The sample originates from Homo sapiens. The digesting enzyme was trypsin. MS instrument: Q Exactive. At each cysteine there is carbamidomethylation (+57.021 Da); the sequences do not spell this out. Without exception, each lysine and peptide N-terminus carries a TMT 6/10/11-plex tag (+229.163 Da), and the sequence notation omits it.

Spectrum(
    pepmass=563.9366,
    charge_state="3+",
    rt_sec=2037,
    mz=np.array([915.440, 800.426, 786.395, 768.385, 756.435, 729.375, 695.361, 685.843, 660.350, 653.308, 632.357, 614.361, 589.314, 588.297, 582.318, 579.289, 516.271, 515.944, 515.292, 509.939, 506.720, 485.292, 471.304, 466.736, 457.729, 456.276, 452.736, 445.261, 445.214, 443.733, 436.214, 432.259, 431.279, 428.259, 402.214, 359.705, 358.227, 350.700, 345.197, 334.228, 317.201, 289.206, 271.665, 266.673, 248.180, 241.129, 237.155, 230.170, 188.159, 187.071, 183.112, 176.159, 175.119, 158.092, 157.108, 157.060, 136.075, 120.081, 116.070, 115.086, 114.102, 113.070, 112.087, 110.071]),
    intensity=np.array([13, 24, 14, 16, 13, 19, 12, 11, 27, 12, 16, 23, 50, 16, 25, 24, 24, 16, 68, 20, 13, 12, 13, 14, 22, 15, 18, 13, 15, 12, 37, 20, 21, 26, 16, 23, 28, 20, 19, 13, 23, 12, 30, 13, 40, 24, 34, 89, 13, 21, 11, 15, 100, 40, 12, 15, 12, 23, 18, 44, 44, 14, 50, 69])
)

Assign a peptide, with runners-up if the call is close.
SRSGEGEVS[+79.9663]GLM[+15.9949]R
ID confidence: 90%
Next best: none in contention

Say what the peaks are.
{"y1": 175.119, "tag ion": 230.170, "immonium R-NH3": 112.087, "y1-NH3": 158.092, "b2++": 237.155, "b3-H2O++": 271.665, "y6-H3PO4": 660.350, "y4-CH4SO": 428.259, "b8++": 516.271, "b10-H3PO4++": 579.289, "b1": 317.201, "b7-H2O++": 457.729, "b5-NH3": 729.375, "b6++": 402.214, "b2-NH3": 456.276, "b7++": 466.736, "b6-NH3": 786.395, "b7-NH3": 915.440, "y1-H2O": 157.108, "a1": 289.206}

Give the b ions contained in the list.
b1, b2, b6, b7 and b8.

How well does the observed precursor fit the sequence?
The m/z should be 563.9325 in theory, so the error is +7.3 ppm.

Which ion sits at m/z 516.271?
Assignment for m/z 516.271: b8++, i.e. the first 8 residues (SRSGEGEV), charge 2+.